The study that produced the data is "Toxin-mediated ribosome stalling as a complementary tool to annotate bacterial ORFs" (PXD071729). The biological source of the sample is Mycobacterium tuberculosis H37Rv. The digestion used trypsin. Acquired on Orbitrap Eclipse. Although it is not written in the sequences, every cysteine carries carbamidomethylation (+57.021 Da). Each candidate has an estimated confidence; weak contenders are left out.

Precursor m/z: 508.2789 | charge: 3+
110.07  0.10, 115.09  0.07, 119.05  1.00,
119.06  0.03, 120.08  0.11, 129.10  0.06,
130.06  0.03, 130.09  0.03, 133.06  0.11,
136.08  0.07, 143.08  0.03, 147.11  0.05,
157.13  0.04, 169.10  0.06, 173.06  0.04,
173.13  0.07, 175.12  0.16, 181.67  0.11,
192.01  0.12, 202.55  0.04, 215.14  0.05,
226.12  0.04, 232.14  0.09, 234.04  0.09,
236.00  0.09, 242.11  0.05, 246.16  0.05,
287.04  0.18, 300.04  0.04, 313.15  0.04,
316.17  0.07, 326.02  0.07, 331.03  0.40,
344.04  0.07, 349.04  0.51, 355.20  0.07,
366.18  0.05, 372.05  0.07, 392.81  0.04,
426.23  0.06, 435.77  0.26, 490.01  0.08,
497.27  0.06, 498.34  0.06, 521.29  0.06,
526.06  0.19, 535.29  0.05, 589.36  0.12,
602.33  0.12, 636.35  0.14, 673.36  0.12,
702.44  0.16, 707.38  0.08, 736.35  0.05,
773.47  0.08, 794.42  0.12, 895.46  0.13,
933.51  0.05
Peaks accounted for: {"175.12": "y1", "246.16": "y2", "636.35": "y5", "707.38": "y6", "794.42": "y7", "895.46": "y8", "143.08": "b2", "426.23": "b5-H2O", "497.27": "b6-H2O", "115.09": "a2", "136.08": "imm(Y)"}
Best hit: AASLTAITSANYIAR
Estimated probability: 0.99
Mods: none | Error: -0.2 ppm | Backbone bonds with an ion: 7 of 14 | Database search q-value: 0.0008 | Protein: Probable glycine dehydrogenase (decarboxylating) (gcvP, P9WN53) | Protein positions: 761-775 | Organism: Mycobacterium tuberculosis | Neutral mass: 1521.815 Da | Order not shown by the fragments: S3-I7, N11-I13